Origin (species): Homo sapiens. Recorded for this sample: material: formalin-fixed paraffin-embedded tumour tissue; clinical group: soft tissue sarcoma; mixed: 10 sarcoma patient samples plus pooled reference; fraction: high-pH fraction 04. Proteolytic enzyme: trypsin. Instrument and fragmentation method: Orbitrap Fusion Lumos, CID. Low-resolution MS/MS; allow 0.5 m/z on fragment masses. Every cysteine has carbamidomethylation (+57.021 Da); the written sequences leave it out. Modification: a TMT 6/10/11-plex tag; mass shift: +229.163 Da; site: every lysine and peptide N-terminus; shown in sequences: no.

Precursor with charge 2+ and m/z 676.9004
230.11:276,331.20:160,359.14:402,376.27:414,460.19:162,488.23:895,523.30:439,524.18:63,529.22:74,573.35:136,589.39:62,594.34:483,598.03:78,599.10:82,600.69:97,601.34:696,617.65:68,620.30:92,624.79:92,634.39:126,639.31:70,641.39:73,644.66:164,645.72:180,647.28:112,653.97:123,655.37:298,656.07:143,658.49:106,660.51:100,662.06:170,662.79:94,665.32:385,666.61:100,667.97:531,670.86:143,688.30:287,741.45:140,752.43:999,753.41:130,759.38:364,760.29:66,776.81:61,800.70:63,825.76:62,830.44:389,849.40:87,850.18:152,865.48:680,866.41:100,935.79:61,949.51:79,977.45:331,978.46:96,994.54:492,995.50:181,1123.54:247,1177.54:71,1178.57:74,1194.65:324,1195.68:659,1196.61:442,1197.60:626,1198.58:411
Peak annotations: y1 +K (376.27), y2 +F (523.30), y3 +A (594.34), y4 +A (665.32), y5 +S (752.43), y6 +I (865.48), y7 +E (994.54), b1 +Q[+0.9840] (359.14), b2 +E (488.23), b3 +I (601.34), b4 +S (688.30), b5 +A (759.38), b6 +A (830.44), b7 +F (977.45), b5-H2O (741.45), a1 (331.20), a2 (460.19), a3 (573.35), a7 (949.51), precursor-H2O²⁺ (667.97), y2 iso1 (524.18), y5 iso1 (753.41), b5 iso1 (760.29), y6 iso1 (866.41), b7 iso1 (978.46), y7 iso1 (995.50)
Candidate sequences:
1. Q[+0.9840]EISAAFK (0.99)
Modifications: deamidation on Q1
Formula: C56[13C]8H103N11[15N]2O18
Precursor mass error: +8.1 ppm
Share of listed intensity explained: 59%
Backbone bonds with an ion: 7 of 7
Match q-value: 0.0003
Species: Homo sapiens
Neutral mass: 1351.786 Da
Order taken from the database: none